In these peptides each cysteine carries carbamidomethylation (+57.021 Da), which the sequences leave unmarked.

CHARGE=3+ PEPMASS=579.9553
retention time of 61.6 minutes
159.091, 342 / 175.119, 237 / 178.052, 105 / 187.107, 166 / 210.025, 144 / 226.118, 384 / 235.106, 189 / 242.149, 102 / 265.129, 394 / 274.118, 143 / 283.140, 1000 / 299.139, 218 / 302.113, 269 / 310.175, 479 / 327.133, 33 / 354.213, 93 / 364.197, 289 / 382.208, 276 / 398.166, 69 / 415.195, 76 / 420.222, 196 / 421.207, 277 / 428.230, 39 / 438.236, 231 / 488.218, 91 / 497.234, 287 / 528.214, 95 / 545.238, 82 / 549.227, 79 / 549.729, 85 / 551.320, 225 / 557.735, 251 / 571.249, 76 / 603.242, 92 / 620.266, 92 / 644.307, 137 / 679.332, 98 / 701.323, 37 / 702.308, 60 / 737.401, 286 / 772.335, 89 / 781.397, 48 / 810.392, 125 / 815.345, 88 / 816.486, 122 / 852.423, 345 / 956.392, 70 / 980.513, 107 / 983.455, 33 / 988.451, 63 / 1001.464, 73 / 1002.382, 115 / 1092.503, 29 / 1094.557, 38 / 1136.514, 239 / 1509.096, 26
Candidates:
  D(-18.01)GKVDFNKDWIQYK: high
PTMs: dehydration on D1 | Elemental formula: C81H116N20O23 | Calculated monoisotopic mass: 1736.8522 Da | Mass error: -4.7 ppm | Bond coverage: 10 of 13 | Taxon: Salmo salar
Annotation:
- b3, 283.140
- y2, 310.175
- b3-H2O, 265.129
- y6, 852.423
- immonium W, 159.091
- b4-H2O, 364.197
- b5, 497.234
- y5, 737.401
- y3-NH3, 421.207
- b4, 382.208
- int. DW, 302.113
- y3, 438.236
- y4, 551.320
- y3-H2O, 420.222
- int. DW-CO, 274.118
- b6, 644.307
- y7, 980.513
- int. IQ, 242.149
- a4, 354.213
- int. DWI, 415.195
- b9, 1001.464
- int. WIQ, 428.230
- y8, 1094.557
- b9-H2O, 983.455

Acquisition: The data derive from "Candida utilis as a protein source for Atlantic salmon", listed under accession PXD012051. Origin (species): Salmo salar. Recorded for this sample: material: blood plasma. Protease for the digest: trypsin. What were the spectra measured on? Q Exactive.